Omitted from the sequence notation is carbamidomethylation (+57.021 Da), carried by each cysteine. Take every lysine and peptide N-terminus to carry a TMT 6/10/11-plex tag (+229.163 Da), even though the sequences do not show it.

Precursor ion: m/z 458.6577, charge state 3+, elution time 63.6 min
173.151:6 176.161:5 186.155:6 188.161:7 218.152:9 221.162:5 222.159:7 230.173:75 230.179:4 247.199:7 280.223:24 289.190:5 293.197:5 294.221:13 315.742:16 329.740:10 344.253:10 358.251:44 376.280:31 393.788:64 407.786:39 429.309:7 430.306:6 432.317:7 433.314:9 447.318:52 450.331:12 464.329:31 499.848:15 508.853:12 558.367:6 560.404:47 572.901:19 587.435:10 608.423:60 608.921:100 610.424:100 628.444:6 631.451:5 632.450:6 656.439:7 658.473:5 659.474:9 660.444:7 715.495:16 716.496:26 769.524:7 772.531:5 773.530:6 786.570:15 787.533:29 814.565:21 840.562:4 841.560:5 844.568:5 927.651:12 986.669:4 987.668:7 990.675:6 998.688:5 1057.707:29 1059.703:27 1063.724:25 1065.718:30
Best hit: KAGVLAK [99%]
Molecular formula: C55[13C]12H119N12[15N]3O14; Precursor mass error: +10.0 ppm; Source protein: Small ribosomal subunit protein bS16 (rpsP, B8FRL6); Position in protein: 76-82; Protein's organism: Desulfitobacterium hafniense; Residues the ladder does not order: none
Ion assignments: 230.173 -> whole tag; 294.221 -> b1++; 329.740 -> b2++; 358.251 -> b3++; 376.280 -> y1; 407.786 -> b4++; 429.309 -> y2-H2O; 447.318 -> y2; 464.329 -> b5++; 499.848 -> b6++; 560.404 -> y3; 587.435 -> b1; 658.473 -> b2; 659.474 -> y4; 715.495 -> b3; 716.496 -> y5; 786.570 -> a4; 787.533 -> y6; 814.565 -> b4; 927.651 -> b5; 998.688 -> b6

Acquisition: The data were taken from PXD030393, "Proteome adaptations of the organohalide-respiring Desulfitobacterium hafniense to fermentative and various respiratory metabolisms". The sample was obtained from Desulfitobacterium hafniense DCB-2. Sample details: strain: DCB-2; material: cells; extract: OFF-Gel peptide fraction; fraction: 12. Protease for the digest: trypsin. Measured on Orbitrap Fusion Lumos (HCD).